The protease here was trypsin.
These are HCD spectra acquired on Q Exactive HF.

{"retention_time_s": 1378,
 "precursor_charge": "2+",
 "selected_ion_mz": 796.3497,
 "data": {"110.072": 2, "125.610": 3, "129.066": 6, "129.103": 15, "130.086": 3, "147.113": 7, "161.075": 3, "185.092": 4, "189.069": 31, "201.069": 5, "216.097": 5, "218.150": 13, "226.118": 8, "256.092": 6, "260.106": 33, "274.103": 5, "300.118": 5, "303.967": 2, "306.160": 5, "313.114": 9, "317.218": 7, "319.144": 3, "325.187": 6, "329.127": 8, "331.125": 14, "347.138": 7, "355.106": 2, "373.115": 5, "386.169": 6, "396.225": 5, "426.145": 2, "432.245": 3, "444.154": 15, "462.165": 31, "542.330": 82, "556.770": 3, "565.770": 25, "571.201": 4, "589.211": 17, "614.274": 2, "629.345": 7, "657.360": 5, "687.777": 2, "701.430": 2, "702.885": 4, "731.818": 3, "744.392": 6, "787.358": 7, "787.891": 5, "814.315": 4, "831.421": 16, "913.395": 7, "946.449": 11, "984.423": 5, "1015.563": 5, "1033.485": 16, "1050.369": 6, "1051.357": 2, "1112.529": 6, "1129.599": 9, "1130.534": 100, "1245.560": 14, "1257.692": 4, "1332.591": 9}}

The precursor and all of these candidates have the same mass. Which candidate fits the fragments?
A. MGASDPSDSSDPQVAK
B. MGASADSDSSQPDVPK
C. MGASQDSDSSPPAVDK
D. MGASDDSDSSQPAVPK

The peptide is MGASDPSDSSDPQVAK (A). Matched b and y ions stand at 18 for A, 6 for B, 7 for C and 9 for D.

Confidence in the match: 99%
Assignments:
- 129.07: GA internal
- 129.10: y1-18
- 130.09: y1-17
- 147.11: y1
- 161.08: a2
- 185.09: PS internal
- 189.07: b2
- 216.10: GAS internal
- 218.15: y2
- 226.12: PQ internal
- 256.09: ASD-18 internal
- 260.11: b3
- 274.10: ASD internal
- 300.12: SDP internal
- 317.22: y3
- 319.14: a4
- 325.19: PQV internal
- 329.13: b4-18
- 331.13: GASD internal
- 347.14: b4
- 396.23: PQVA internal
- 444.15: b5-18
- 462.17: b5
- 542.33: y5
- 556.77: y11-18(2+)
- 565.77: y11(2+)
- 589.21: PSDSSD internal
- 614.27: y12-18(2+)
- 657.36: y6
- 744.39: y7
- 831.42: y8
- 946.45: y9
- 1033.49: y10
- 1050.37: b11
- 1112.53: y11-18
- 1130.53: y11
- 1245.56: y12
- 1332.59: y13